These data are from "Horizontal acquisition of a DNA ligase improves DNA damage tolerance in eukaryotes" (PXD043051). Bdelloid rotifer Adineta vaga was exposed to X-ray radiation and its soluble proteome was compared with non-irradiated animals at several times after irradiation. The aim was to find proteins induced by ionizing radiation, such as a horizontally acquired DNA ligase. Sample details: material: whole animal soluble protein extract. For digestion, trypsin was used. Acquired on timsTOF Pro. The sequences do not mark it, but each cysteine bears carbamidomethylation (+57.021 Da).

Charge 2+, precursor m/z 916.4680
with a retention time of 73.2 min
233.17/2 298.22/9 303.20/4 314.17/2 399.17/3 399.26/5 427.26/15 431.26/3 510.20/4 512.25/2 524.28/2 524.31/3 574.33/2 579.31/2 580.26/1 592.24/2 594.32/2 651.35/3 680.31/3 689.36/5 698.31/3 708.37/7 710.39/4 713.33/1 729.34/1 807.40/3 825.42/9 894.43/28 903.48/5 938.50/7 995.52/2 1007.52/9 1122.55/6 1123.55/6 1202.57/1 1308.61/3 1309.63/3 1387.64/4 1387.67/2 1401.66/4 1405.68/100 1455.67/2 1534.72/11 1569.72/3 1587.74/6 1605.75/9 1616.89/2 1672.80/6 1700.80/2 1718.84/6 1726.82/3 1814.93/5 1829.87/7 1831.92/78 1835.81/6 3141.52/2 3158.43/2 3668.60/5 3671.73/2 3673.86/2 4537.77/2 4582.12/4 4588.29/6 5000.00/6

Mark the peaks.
{"1405.68": "y13", "1831.92": "parent", "894.43": "y9", "427.26": "b4", "1534.72": "y14", "1007.52": "y10", "1605.75": "y15", "298.22": "b3", "825.42": "b7", "708.37": "y7", "938.50": "b8", "1123.55": "y11 M+1", "1587.74": "y15-18", "1122.55": "y11", "1718.84": "y16", "399.26": "a4", "1401.66": "b13", "303.20": "y3", "710.39": "b6", "431.26": "y4", "651.35": "y6", "698.31": "internal PWDLGE", "1308.61": "y12", "524.31": "b5", "807.40": "b7-18", "594.32": "y5", "314.17": "internal LAE", "512.25": "internal PWDL", "995.52": "b9", "1387.67": "y13-18"}

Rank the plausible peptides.
- LLAEPWDLGEGGYQVGK | confident, 99%

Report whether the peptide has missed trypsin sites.
Missed sites: 0.

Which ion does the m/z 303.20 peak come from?
The peak at m/z 303.20 is assigned to y3, which represents the last 3 residues (VGK), charge 1+.

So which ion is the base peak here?
The ion y13 gives the peak at m/z 1405.68; it corresponds to the last 13 residues (PWDLGEGGYQVGK), charge 1+.